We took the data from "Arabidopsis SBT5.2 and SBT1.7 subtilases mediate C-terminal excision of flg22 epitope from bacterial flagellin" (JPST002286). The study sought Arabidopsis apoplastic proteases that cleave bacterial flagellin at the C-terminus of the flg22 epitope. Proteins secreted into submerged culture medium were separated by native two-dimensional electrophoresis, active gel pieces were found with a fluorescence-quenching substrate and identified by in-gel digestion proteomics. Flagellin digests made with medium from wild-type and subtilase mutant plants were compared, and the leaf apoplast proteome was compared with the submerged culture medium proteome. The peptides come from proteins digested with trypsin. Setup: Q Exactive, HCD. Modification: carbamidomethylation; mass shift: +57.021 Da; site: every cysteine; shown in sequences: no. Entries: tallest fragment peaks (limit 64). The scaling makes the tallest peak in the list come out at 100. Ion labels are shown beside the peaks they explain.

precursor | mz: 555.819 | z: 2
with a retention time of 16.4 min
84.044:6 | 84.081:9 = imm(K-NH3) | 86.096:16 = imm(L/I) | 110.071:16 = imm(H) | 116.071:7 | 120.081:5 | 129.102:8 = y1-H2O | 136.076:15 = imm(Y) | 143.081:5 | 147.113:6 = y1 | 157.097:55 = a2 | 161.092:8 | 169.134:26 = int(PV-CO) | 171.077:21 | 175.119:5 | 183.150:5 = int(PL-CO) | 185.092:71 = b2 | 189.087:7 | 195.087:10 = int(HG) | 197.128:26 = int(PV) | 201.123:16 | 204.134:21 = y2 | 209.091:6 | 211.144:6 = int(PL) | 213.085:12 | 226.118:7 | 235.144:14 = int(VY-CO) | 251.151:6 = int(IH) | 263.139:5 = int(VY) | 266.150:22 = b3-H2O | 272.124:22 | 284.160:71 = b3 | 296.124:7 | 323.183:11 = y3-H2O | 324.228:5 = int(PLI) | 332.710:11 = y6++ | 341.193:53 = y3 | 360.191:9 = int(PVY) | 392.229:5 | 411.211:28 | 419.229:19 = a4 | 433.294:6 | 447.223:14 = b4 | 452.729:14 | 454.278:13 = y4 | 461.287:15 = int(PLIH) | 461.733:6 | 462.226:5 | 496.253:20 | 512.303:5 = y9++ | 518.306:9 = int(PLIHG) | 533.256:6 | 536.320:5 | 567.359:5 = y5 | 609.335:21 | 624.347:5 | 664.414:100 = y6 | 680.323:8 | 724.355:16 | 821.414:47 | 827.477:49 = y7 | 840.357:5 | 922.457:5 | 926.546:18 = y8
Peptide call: SPVYPLIHGK
Confidence in the match: 99%
Modifications: none
Molecular formula: C53H83N13O13
Theoretical neutral mass: 1109.6233 Da
Explained intensity: 69%
Backbone bonds with an ion: 9 of 9
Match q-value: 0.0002